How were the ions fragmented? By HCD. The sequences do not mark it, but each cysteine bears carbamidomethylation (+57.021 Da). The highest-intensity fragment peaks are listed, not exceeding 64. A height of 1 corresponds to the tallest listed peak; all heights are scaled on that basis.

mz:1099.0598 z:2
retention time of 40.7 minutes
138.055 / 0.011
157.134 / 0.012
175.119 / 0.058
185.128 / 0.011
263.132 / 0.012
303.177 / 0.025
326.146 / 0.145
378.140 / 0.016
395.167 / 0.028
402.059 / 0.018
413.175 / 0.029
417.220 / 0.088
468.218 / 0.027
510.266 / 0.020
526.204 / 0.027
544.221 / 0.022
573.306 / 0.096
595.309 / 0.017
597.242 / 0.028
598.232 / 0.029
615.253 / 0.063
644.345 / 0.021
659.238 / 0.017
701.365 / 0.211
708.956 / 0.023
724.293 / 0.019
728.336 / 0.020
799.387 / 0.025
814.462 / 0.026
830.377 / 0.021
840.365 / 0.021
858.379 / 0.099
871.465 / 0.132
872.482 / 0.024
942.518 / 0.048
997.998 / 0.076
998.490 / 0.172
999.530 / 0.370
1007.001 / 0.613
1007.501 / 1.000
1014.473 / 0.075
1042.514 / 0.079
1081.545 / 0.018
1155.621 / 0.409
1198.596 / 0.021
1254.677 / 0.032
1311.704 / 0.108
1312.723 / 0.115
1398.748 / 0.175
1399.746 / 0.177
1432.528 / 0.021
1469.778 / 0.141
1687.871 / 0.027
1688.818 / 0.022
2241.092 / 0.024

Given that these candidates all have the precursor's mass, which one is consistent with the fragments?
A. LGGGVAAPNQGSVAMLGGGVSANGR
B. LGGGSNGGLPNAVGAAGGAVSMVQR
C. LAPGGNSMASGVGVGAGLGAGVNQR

C, peptide LAPGGNSMASGVGVGAGLGAGVNQR. Number of matched b and y ions: 3 for A, 3 for B and 23 for C.

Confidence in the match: very strong
Annotated peaks:
a2 157.134
y1 175.119
b2 185.128
y2 303.177
PGGN internal 326.146
PGGNS internal 413.175
y3 417.220
b6 510.266
PGGNSM internal 544.221
y5 573.306
y6 644.345
y7 701.365
b8 728.336
b9 799.387
y8 814.462
y9 871.465
y10 942.518
y23-H2O(2+) 997.998
y23-NH3(2+) 998.490
y11 999.530
y23(2+) 1007.001
y23(2+) iso1 1007.501
b12 1042.514
y13 1155.621
b14 1198.596
y14 1254.677
y15 1311.704
y16 1398.748
y16 iso1 1399.746
y17 1469.778
y19 1687.871